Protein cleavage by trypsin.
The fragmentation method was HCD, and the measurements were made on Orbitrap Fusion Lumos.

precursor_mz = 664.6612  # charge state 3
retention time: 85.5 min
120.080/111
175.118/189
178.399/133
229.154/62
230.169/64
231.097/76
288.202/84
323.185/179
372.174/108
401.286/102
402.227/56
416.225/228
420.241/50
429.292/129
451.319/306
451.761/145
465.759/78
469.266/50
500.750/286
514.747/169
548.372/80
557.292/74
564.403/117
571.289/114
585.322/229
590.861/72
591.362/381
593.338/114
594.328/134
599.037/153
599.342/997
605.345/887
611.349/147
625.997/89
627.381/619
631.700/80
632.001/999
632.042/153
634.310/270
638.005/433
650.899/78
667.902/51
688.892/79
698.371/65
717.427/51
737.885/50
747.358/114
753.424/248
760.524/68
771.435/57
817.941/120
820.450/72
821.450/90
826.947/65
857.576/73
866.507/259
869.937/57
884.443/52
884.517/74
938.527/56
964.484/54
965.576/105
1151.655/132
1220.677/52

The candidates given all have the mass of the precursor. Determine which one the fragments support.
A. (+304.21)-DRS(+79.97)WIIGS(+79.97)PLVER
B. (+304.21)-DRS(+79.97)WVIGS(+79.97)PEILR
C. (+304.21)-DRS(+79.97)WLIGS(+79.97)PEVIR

It is B, (+304.21)-DRS(+79.97)WVIGS(+79.97)PEILR. Counting the matched b and y ions gives 3 for A, 9 for B and 4 for C.

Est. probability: 0.99
Ions assigned: y(1) = 175.118 | y(2) = 288.202 | b(3)-H3PO4++ = 323.185 | b(3)++ = 372.174 | y(3) = 401.286 | b(4)-H3PO4++ = 416.225 | b(1) = 420.241 | b(5)-H3PO4++ = 465.759 | b(5)++ = 514.747 | b(6)++ = 571.289 | y(5) = 627.381 | precursor-H3PO4+++ = 632.001 | b(8)-H3PO4++ = 634.310 | y(12)-H3PO4++ = 737.885 | b(10)-H3PO4++ = 747.358 | y(7)-H3PO4 = 753.424 | y(8)-H3PO4 = 866.507 | y(8) = 964.484 | y(9)-H3PO4 = 965.576 | y(10)-H3PO4 = 1151.655